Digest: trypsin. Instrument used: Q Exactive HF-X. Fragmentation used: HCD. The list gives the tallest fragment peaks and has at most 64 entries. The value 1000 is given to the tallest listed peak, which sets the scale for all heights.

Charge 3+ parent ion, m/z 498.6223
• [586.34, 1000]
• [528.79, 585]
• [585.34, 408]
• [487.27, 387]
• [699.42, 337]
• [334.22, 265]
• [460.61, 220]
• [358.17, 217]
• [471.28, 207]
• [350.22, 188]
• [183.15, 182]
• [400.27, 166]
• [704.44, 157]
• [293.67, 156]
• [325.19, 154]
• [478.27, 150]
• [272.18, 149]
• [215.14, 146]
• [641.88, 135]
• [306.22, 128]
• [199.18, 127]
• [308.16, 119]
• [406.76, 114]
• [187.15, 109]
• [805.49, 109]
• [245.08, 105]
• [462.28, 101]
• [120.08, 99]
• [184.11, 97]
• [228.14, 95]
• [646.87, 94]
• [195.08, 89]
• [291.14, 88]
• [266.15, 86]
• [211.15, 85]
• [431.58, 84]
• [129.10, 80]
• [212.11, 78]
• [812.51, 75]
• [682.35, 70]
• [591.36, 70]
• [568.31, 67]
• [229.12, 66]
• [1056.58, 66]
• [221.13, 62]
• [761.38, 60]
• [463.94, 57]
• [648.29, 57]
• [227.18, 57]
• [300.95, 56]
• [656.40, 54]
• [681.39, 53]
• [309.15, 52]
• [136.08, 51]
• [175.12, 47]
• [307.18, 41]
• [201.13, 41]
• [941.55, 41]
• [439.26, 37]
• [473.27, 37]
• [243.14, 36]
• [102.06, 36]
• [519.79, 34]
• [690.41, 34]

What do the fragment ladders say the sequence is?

The precursor at m/z 498.6223, charge 3+, has a neutral mass of 1492.845 Da.

y ladder from the C-terminus, baseline water + proton = 19.018:
y1 175.12: +156.10 = R
y2 272.18: +97.06 = P
y3 400.27: +128.09 = K
y 586.34: +186.07 = maybe W, or A + D, or E + G; order not shown
y 699.42: +113.08 = L/I
y 812.51: +113.09 = L/I
y 941.55: +129.04 = E
y 1056.58: +115.03 = D
Step from the last y ion to MH+: 437.27 = a stretch that the mass alone does not identify

b ions, from the N-terminus, starting at a proton (1.007):
b2 212.11: +211.10 = maybe N + P; order not shown
b3 325.19: +113.08 = L/I
b 682.35: +357.16 = a stretch that the mass alone does not identify

From b 325.19, y 1056.58 and the neutral mass: 113.09 = L/I

From these steps alone: [gap 211.10]LLDELL[gap 186.07]KPR. Mass does not tell L from I, so L stands for either.

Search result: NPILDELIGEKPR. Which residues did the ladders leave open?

211.10 Da is NP, whose residues add up to 211.096.
186.07 Da is GE, whose residues add up to 186.064.
Calculated mass 1492.825 Da; observed 1492.845 Da.

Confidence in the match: high, 99%
Assignments: y1 175.12, y2 272.18, y3 400.27, y5 586.34, y5++ 293.67, y6 699.42, y6++ 350.22, y7 812.51, y7++ 406.76, y8 941.55, y8++ 471.28, y9 1056.58, y9++ 528.79, y10++ 585.34, y11++ 641.88, y12++ 690.41, y12+++ 460.61, b2 212.11, b3 325.19, b6 682.35, y8-H2O++ 462.28, y9-H2O++ 519.79, b2-NH3 195.08, b3-H2O 307.18, b3-NH3 308.16, a2 184.11, internal PI-CO 183.15, internal IL-CO 199.18, internal LD-CO 201.13, internal PI 211.15, internal EL-CO 215.14, internal IL 227.18, internal LD 229.12, internal EL 243.14, internal DE 245.08, internal LDE 358.17, internal PILD 439.26, internal PILDE 568.31, internal PILDEL 681.39, imm. E 102.06